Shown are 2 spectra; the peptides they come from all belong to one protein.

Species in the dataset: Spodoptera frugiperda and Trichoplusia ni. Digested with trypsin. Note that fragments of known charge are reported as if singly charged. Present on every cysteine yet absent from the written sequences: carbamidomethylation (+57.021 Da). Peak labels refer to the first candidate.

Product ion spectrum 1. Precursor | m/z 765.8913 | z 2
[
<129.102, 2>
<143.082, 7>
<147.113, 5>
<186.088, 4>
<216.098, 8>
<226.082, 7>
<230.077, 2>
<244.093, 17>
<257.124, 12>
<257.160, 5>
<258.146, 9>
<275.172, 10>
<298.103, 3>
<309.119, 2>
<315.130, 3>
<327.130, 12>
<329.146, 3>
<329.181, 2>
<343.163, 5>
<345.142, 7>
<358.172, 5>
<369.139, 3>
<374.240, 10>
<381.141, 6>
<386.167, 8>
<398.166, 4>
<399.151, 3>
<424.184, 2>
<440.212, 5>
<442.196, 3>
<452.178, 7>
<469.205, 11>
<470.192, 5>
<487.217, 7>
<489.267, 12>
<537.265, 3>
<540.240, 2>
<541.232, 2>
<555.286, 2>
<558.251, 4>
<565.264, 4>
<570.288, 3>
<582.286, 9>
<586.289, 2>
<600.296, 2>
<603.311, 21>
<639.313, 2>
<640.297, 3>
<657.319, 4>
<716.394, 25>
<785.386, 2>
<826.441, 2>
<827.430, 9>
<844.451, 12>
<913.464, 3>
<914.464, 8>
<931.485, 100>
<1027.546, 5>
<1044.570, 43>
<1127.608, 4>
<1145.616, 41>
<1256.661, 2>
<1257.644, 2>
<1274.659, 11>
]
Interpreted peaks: 931.485 y8 | 1044.570 y9 | 1145.616 y10 | 716.394 y6 | 603.311 y5 | 244.093 NE internal | 327.130 NET-H2O internal | 257.124 b3 | 844.451 y7 | 489.267 y4 | 1274.659 y11 | 469.205 b5-H2O | 374.240 y3 | 275.172 y2 | 258.146 y2-NH3 | 827.430 y7-NH3 | 582.286 b6-H2O | 386.167 b4 | 216.098 SQ internal | 914.464 y8-NH3 | 487.217 b5 | 143.082 b2 | 345.142 NET internal | 226.082 NE-H2O internal | 147.113 y1 | 343.163 LND internal | 1027.546 y9-NH3 | 257.160 y2-H2O | 470.192 b5-NH3 | 358.172 a4 | 186.088 AN internal | 1127.608 y10-H2O | 315.130 ANE internal | 329.146 NDV internal | 369.139 b4-NH3 | 600.296 b6 | 586.289 y5-NH3 | 329.181 ISQ internal | 230.077 ND internal | 1257.644 y11-NH3 | 129.102 y1-H2O | 826.441 y7-H2O
Match: AANETISQLNDVQK (prob. 99%)

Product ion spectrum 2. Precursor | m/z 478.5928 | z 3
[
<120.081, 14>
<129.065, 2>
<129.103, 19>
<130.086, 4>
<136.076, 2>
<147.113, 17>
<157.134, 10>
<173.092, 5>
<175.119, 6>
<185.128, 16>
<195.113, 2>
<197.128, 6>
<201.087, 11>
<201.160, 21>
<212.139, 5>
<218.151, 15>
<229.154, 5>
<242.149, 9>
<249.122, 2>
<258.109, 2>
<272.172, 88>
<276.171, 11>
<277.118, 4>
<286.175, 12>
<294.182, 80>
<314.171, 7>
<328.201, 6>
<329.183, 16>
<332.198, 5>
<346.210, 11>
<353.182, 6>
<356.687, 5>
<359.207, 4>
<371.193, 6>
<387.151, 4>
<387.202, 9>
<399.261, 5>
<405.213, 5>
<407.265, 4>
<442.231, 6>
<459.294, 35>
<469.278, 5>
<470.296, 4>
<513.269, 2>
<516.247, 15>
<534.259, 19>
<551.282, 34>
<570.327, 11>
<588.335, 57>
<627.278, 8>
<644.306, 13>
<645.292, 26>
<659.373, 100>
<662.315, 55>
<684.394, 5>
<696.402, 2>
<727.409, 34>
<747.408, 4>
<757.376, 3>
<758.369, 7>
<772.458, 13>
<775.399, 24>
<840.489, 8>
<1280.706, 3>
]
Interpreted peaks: 659.373 y6 | 588.335 y5 | 662.315 b5 | 459.294 y4 | 645.292 b5-NH3 | 775.399 b6 | 534.259 b4 | 129.103 y1-H2O | 147.113 y1 | 329.183 y3-NH3 | 185.128 IA internal | 516.247 b4-H2O | 218.151 y2 | 120.081 imm. F | 644.306 b5-H2O | 772.458 y7 | 201.087 AE internal | 346.210 y3 | 276.171 b2 | 570.327 y5-H2O | 157.134 IA-CO internal | 387.202 b3-H2O | 242.149 QI internal | 758.369 b6-NH3 | 314.171 IAE internal | 328.201 y3-H2O | 353.182 EQI-H2O internal | 442.231 EQIA internal | 371.193 EQI internal | 405.213 b3 | 173.092 AE-CO internal | 130.086 y1-NH3 | 277.118 FE internal | 747.408 a6 | 387.151 EEQ internal | 258.109 EQ internal | 249.122 FE-CO internal
Match: KFEEQIAELQAK (prob. 99%)

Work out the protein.
Nucleoprotein TPR (LOC113495827, A0A7E5VQQ7, Trichoplusia ni).